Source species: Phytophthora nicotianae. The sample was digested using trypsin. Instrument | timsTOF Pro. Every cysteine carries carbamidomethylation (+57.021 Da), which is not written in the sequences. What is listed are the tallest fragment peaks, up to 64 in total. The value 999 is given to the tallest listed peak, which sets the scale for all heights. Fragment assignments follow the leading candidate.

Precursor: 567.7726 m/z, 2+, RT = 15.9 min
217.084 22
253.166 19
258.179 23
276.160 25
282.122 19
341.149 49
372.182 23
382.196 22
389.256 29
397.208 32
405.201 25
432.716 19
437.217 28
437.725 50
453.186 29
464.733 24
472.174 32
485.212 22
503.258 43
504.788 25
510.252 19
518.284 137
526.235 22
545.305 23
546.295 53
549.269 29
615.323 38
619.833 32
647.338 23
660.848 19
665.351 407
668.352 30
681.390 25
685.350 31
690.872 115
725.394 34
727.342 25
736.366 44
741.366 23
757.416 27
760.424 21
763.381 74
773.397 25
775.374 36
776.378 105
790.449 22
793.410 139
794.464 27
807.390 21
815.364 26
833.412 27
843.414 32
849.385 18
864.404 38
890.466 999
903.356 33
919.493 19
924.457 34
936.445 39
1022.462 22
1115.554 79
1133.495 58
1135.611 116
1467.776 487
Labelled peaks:
276.160 → y2
405.201 → y3
518.284 → y4
665.351 → y5
793.410 → y6
397.208 → y6^2+
890.466 → y7
503.258 → y8^2+
647.338 → y5-H2O
776.378 → y6-NH3
437.217 → y7-NH3^2+
217.084 → a2
341.149 → internal DPQ
First choice: EDPQFIEEK, 0.99
Modified residues: none; Theoretical neutral mass: 1133.5241 Da; Intensity explained: 48%; Residues the ladder does not order: E8-K9